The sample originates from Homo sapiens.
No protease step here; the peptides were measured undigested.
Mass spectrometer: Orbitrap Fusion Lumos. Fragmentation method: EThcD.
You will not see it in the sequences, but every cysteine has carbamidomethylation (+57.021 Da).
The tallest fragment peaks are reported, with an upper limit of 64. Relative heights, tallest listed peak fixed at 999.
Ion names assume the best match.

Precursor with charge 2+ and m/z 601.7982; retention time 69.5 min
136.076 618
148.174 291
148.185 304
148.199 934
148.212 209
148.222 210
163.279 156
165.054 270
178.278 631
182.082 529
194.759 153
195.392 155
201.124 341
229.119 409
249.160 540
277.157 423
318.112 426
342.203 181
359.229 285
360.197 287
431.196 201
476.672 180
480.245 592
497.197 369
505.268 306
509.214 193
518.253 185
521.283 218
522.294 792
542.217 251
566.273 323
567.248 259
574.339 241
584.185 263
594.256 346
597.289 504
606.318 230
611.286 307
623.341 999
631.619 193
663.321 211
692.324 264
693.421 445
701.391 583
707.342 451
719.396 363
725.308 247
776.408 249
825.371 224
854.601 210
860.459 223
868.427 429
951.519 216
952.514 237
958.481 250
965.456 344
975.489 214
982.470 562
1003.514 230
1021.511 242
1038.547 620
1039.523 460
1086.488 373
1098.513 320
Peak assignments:
182.082: y1 +Y
597.289: y6
229.119: b2 +EV
342.203: b3 +L
505.268: b4 +Y
606.318: b5 +T
719.396: b6 +I
1021.511: b10
359.229: c3 +EVL
522.294: c4 +Y
623.341: c5 +T
951.519: c9
1038.547: c10 +S
701.391: b6-H2O
1003.514: b10-H2O
521.283: c4-H
201.124: a2
136.076: imm Y
952.514: c9 iso1
Match: EVLYTIGTGSY
Est. probability: 0.99
Molecular formula: C55H83N11O19; Matched intensity: 35%; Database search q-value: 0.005; Protein: Serine/threonine-protein kinase Nek2 (NEK2, P51955); Protein positions: 9-19; Organism: Homo sapiens; Neutral mass: 1201.582 Da